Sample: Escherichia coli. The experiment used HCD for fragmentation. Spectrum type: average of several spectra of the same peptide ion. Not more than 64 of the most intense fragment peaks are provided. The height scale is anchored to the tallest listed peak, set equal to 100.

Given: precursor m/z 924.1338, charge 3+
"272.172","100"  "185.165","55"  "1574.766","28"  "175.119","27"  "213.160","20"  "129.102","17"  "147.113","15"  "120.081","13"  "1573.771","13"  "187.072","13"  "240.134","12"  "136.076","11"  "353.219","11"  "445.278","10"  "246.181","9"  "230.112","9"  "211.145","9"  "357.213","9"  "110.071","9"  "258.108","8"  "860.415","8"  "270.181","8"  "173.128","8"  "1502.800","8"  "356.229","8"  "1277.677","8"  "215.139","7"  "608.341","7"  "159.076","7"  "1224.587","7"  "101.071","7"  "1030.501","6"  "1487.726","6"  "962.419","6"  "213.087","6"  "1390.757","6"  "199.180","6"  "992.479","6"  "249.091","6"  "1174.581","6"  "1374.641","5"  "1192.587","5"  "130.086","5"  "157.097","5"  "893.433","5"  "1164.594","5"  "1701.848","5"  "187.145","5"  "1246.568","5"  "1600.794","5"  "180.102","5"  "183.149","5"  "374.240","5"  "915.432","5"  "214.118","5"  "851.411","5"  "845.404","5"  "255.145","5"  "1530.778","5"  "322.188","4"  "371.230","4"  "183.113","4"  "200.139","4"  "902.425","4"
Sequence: LVGTVNAGEEVTLLQTDANTNYAQVK with a sodium ion in place of a proton (+21.982 Da); the site is not settled [99%]
From protein: Uncharacterized protein YgiM (ygiM, P0ADT8)
Location: 46-71
Taxon: Escherichia coli
Fragment assignments:
147.113 y(1)
246.181 y(2)
374.240 y(3)
445.278 y(4)
608.341 y(5)
1246.568 y(11)
1374.641 y(12)
1487.726 y(13)
1600.794 y(14)
1701.848 y(15)
213.160 b(2)
270.181 b(3)
371.230 b(4)
129.102 y(1)-18
130.086 y(1)-17
356.229 y(3)-18
357.213 y(3)-17
353.219 b(4)-18
185.165 a(2)
258.108 internal-AGE
101.071 Imm-Q
136.076 Imm-Y